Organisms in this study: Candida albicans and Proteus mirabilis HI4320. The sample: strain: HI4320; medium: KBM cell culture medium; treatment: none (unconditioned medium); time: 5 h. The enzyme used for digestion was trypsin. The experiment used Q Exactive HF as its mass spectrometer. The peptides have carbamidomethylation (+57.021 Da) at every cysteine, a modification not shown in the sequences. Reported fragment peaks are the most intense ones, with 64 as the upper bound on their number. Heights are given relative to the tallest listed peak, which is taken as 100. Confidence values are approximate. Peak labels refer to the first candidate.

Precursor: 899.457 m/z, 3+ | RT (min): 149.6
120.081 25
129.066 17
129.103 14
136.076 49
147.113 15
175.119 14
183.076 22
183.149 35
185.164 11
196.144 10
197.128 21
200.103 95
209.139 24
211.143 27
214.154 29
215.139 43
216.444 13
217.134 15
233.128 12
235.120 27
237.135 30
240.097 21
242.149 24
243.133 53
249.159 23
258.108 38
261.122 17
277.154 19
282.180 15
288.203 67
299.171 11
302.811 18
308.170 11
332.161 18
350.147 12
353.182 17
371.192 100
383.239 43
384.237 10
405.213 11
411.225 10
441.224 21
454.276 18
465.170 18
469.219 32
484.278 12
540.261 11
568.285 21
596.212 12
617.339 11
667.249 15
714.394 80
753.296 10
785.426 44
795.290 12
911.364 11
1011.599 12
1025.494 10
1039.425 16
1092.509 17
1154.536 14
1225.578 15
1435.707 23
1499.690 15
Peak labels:
imm. F 120.081
y1-H2O 129.103
imm. Y 136.076
y1 147.113
a2 215.139
b2 243.133
int. LAP 282.180
int. AHV 308.170
int. APY 332.161
int. PHD 350.147
b3-H2O 353.182
b3 371.192
y3 383.239
int. QLY 405.213
y4 454.276
int. PHDD 465.170
int. PYAH 469.219
b4 484.278
int. PYAHV 568.285
int. PHDDM 596.212
y5 617.339
int. PHDDMA 667.249
y6 714.394
y7 785.426
y9 1011.599
ID: IEQLYPFPHDDMAQILAPYAHVK 0.90
Elemental formula: C126H186N30O34S | Monoisotopic mass: 2695.3468 Da | Explained intensity: 46% | Cleavages seen: 10 of 22 | Source protein: 2-oxoglutarate dehydrogenase E1 component (sucA, B4ESQ9) | Order not shown by the fragments: I1-E2, Y5-Q14, H21-V22